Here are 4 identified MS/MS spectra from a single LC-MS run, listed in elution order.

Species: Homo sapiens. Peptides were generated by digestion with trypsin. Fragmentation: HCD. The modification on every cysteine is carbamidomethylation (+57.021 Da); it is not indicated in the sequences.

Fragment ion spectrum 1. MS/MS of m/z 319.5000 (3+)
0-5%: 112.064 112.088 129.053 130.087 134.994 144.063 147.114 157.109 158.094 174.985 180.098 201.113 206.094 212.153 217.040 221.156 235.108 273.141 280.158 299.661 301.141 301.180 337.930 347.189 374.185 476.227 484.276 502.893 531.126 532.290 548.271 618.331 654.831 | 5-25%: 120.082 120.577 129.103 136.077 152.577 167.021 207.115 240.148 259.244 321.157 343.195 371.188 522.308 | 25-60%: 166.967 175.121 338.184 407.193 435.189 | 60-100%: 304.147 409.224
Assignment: RM[Oxidation]MLAYR - fairly confident, 95%
Mass error: +5.2 ppm
Bonds covered: 5 of 6
Organism: Homo sapiens
Order not shown by the fragments: R1-M2
Fragment assignments:
| m/z | ion |
|---|---|
| 112.088 | immonium R-NH3 |
| 136.077 | immonium Y |
| 144.063 | b2-NH3²⁺ |
| 152.577 | b2²⁺ |
| 157.109 | y1-H2O |
| 158.094 | y1-NH3 |
| 175.121 | y1 |
| 207.115 | int. AY-CO |
| 235.108 | int. AY |
| 240.148 | b2-CH4SO |
| 304.147 | b2 |
| 321.157 | y2-NH3 |
| 338.184 | y2 |
| 371.188 | b3-CH4SO |
| 407.193 | a3 |
| 409.224 | y3 |
| 435.189 | b3 |
| 484.276 | b4-CH4SO |
| 522.308 | y4 |
| 548.271 | b4 |

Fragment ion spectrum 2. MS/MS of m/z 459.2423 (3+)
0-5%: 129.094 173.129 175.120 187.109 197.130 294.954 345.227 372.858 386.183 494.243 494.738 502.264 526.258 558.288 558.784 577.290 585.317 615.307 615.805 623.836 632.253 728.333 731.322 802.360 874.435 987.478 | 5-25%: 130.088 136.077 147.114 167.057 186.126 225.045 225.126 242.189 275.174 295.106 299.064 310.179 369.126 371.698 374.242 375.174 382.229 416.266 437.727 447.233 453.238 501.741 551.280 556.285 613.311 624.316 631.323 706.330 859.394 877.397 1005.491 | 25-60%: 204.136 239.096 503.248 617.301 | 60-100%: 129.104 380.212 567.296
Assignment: [Acetyl]-SLKMDNRDVAGK - confident, 99%
Mass error: +9.1 ppm
Bonds covered: 9 of 11
Organism: Homo sapiens
Order not shown by the fragments: N6-D8
Fragment assignments:
| m/z | ion |
|---|---|
| 129.104 | y1-H2O |
| 130.088 | y1-NH3 |
| 147.114 | y1 |
| 186.126 | y2-H2O |
| 187.109 | y2-NH3 |
| 204.136 | y2 |
| 225.126 | b2-H2O |
| 242.189 | int. LK |
| 275.174 | y3 |
| 371.698 | y7-NH3²⁺ |
| 374.242 | y4 |
| 375.174 | int. KMD |
| 380.212 | y7²⁺ |
| 386.183 | int. DNR |
| 437.727 | y8²⁺ |
| 453.238 | precursor-H2O³⁺ |
| 494.243 | y9-H2O²⁺ |
| 494.738 | y9-NH3²⁺ |
| 501.741 | b8²⁺ |
| 503.248 | y9²⁺ |
| 551.280 | b9²⁺ |
| 558.288 | y10-H2O²⁺ |
| 558.784 | y10-NH3²⁺ |
| 567.296 | y10²⁺ |
| 615.307 | b11²⁺ |
| 615.805 | b11²⁺ isotope |
| 617.301 | b5 |
| 623.836 | y11²⁺ |
| 987.478 | y9-H2O |
| 1005.491 | y9 |

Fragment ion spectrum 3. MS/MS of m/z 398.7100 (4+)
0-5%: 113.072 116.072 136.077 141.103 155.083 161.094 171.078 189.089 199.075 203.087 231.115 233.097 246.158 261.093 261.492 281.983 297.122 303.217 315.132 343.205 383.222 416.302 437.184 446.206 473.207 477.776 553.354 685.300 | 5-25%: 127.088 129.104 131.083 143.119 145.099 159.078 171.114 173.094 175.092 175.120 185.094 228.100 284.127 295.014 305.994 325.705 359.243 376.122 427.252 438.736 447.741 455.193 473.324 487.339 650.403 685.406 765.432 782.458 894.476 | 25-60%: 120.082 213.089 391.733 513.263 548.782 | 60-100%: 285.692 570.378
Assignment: ASSTGSFTAPDPGLKR - confident, 99%
Mass error: +6.7 ppm
Bonds covered: 10 of 15
Organism: Homo sapiens
Order not shown by the fragments: A1-S2, S3-F7
Fragment assignments:
| m/z | ion |
|---|---|
| 120.082 | immonium F |
| 127.088 | int. PG-CO |
| 131.083 | a2 |
| 143.119 | int. GL-CO |
| 145.099 | int. TA-CO |
| 155.083 | int. PG |
| 159.078 | b2 |
| 161.094 | int. ST-CO |
| 171.078 | int. ST-H2O |
| 171.114 | int. GL |
| 173.094 | int. TA |
| 175.120 | y1 |
| 185.094 | int. PD-CO |
| 189.089 | int. ST |
| 213.089 | int. PD |
| 228.100 | b3-H2O |
| 261.492 | y7³⁺ |
| 284.127 | int. APD |
| 285.692 | y5²⁺ |
| 303.217 | y2 |
| 343.205 | y6²⁺ |
| 383.222 | y7-NH3²⁺ |
| 391.733 | y7²⁺ |
| 416.302 | y3 |
| 427.252 | y8²⁺ |
| 473.207 | b6-H2O |
| 473.324 | y4 |
| 477.776 | y9²⁺ |
| 553.354 | y5-NH3 |
| 570.378 | y5 |
| 685.406 | y6 |
| 765.432 | y7-NH3 |
| 782.458 | y7 |

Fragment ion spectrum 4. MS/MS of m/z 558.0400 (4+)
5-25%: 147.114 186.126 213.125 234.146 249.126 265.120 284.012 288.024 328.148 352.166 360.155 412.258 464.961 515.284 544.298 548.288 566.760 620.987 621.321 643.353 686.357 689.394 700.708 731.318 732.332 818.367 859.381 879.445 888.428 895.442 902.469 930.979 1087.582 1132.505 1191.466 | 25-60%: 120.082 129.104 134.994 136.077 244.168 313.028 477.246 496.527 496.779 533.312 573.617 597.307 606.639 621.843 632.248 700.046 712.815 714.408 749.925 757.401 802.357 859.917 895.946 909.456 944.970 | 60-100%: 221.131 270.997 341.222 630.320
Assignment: MDNRDVAGKANRWFGVAPPK - fairly confident, 90%
Mass error: +1.6 ppm
Bonds covered: 12 of 19
Organism: Homo sapiens
Order not shown by the fragments: N3-D5, A10-G15
Fragment assignments:
| m/z | ion |
|---|---|
| 120.082 | immonium F |
| 129.104 | y1-H2O |
| 147.114 | y1 |
| 186.126 | int. GK |
| 244.168 | y2 |
| 341.222 | y3 |
| 412.258 | y4 |
| 496.527 | y18⁴⁺ |
| 496.779 | y18⁴⁺ isotope |
| 533.312 | y15³⁺ |
| 573.617 | b15³⁺ |
| 606.639 | b16³⁺ |
| 621.843 | y11²⁺ |
| 630.320 | b17³⁺ |
| 632.248 | b5 |
| 700.046 | y19³⁺ |
| 714.408 | y13²⁺ |
| 731.318 | b6 |
| 749.925 | y14²⁺ |
| 802.357 | b7 |
| 859.381 | b8 |
| 859.917 | b15²⁺ |
| 909.456 | b16²⁺ |
| 944.970 | b17²⁺ |